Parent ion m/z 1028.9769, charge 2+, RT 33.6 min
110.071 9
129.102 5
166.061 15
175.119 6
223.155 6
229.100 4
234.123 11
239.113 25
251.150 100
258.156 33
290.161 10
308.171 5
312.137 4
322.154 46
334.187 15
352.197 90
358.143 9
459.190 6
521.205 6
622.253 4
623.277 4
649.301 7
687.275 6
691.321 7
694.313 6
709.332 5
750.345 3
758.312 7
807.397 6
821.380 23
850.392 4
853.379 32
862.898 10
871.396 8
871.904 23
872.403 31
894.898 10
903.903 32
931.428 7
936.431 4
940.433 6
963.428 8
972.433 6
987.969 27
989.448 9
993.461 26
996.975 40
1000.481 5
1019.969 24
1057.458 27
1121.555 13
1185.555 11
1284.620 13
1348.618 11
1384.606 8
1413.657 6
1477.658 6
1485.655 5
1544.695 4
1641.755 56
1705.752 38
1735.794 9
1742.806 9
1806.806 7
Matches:
1. IHTPMEYKGELASYDM(+15.99)R	high, 99%
Modified residues: oxidation on M16
Molecular formula: C89H137N23O29S2
Theoretical neutral mass: 2055.9394 Da
Mass error: -0.1 ppm
Intensity explained: 87%
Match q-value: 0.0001
Measured neutral mass: 2055.939 Da
Order not shown by the fragments: P4-M5, G9-E10, S13-D15
Ions assigned: 110.07: immonium H, 175.12: y1, 223.16: a2, 229.10: int. PM, 239.11: int. HT, 251.15: b2, 258.16: y2-CH4SO, 322.15: y2, 334.19: b3-H2O, 352.20: b3, 358.14: int. PME, 459.19: int. TPME, 521.21: int. PMEY, 623.28: y5-CH4SO, 649.30: int. PMEYK, 687.28: y5, 691.32: b6-H2O, 694.31: y6-CH4SO, 709.33: b6, 758.31: y6, 807.40: y7-CH4SO, 821.38: y14-CH4SO^2, 853.38: y14^2, 871.40: y7, 871.90: y15-CH4SO^2, 872.40: b7, 894.90: y15-H2O^2, 903.90: y15^2, 940.43: y16-CH4SO^2, 963.43: y16-H2O^2, 972.43: y16^2, 993.46: y9-CH4SO, 996.98: prec-CH4SO^2, 1000.48: b8, 1019.97: prec-H2O^2, 1057.46: y9, 1121.56: y10-CH4SO, 1185.56: y10, 1284.62: y11-CH4SO, 1348.62: y11, 1413.66: y12-CH4SO, 1477.66: y12, 1544.70: y13-CH4SO, 1641.76: y14-CH4SO, 1705.75: y14, 1735.79: b15, 1742.81: y15-CH4SO, 1806.81: y15

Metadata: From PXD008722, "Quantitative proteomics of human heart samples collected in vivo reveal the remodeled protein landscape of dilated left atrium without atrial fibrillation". The sample under study is from Homo sapiens. Tissue homogenized, TCA precipitated, reduced/alkylated, Lys-C/trypsin in-solution digest, C18 SepPak desalting, high-pH reversed-phase prefractionation into 12 fractions; nano-LC C18 1 h gradient, Q Exactive HF, positive ESI, data-dependent Top12 HCD. Conditions of this sample: material: right atrium biopsy; clinical group: mitral valve regurgitation; fraction: 3. Enzymatic digestion was performed using trypsin. Note that fragmentation was by HCD.